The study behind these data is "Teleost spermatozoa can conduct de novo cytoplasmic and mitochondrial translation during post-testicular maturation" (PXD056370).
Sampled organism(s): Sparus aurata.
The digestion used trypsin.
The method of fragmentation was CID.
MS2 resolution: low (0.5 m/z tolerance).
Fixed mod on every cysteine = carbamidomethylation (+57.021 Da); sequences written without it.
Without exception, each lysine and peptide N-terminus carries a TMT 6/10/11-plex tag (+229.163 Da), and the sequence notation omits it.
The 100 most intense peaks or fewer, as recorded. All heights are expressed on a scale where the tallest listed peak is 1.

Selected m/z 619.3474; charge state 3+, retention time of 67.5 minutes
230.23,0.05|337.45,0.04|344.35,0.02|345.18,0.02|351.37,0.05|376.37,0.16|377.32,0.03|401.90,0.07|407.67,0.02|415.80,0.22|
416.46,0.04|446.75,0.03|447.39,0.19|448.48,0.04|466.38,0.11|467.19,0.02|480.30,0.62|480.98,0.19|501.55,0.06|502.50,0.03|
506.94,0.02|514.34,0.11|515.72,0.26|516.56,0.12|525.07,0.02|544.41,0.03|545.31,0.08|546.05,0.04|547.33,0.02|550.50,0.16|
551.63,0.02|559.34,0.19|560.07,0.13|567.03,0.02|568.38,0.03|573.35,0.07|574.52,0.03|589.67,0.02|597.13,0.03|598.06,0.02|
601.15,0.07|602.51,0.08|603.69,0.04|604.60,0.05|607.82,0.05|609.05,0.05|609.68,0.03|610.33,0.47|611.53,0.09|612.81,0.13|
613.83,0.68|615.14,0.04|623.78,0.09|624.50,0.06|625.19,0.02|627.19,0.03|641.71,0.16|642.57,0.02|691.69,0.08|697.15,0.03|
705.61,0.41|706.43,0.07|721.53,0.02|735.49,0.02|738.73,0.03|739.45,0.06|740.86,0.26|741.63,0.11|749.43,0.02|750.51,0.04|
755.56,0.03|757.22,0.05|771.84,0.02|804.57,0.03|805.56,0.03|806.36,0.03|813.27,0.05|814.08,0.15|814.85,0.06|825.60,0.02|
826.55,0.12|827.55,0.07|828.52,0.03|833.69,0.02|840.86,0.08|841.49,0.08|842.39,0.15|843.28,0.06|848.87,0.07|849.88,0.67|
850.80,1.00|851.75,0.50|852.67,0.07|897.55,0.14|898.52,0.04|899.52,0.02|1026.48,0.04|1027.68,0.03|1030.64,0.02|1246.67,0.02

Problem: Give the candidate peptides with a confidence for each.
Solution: NKEEASEYAK (99%)

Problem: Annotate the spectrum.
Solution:
480.30  b4++
610.33  y3
705.61  b8++
515.72  b5++
740.86  b9++
415.80  b3++
447.39  y2
559.34  b6++
550.50  b6-H2O++
376.37  y1
897.55  y6
826.55  y5
611.53  y3 M+1
623.78  b7++
827.55  y5 M+1
739.45  y4
898.52  y6 M+1
448.48  y2 M+1
377.32  y1 M+1
1030.64  b5

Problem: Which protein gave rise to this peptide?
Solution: 40S ribosomal protein S6 (RPS6, A0A671WV63), residues 202 to 211.